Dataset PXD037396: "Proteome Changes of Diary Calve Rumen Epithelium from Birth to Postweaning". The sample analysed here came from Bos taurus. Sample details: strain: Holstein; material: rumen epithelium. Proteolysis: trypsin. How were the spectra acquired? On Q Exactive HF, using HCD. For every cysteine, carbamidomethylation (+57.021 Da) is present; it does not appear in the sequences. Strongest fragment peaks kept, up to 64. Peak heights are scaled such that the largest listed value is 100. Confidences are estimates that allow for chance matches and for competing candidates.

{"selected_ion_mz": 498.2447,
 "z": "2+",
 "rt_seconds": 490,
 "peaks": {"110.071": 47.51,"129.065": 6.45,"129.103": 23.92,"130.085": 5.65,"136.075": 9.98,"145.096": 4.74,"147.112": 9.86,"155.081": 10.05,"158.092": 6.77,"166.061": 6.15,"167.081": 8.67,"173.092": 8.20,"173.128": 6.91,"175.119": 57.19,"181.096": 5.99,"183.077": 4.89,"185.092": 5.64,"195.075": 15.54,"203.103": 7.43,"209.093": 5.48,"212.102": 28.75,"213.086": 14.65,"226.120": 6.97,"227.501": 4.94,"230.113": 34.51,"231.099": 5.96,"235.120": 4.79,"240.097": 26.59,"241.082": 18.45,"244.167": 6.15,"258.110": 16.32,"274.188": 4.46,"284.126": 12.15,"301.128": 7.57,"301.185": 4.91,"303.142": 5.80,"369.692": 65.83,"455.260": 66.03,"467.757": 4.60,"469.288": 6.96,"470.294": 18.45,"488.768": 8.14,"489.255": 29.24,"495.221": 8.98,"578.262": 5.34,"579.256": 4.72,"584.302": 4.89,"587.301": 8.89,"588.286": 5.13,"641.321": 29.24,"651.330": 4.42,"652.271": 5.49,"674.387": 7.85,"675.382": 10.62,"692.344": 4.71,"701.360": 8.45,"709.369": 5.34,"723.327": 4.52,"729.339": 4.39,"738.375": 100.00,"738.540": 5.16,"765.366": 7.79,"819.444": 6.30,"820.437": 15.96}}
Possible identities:
1) QEPGEPGGPK (confidence 99%)
Chemical formula: C42H66N12O16
Calculated mass: 994.4720 Da
Precursor error: +2.9 ppm
Share of listed intensity explained: 50%
Bond coverage: 7 of 9
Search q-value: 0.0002
Observed mass: 994.475 Da
Annotated peaks: 147.112 = y1; 244.167 = y2; 301.185 = y3; 455.260 = y5; 584.302 = y6; 641.321 = y7; 738.375 = y8; 369.692 = y8 2+; 258.110 = b2; 129.103 = y1-H2O; 130.085 = y1-NH3; 240.097 = b2-H2O; 241.082 = b2-NH3; 230.113 = a2; 155.081 = internal PG; 212.102 = internal PGG; 495.221 = internal PGEPGG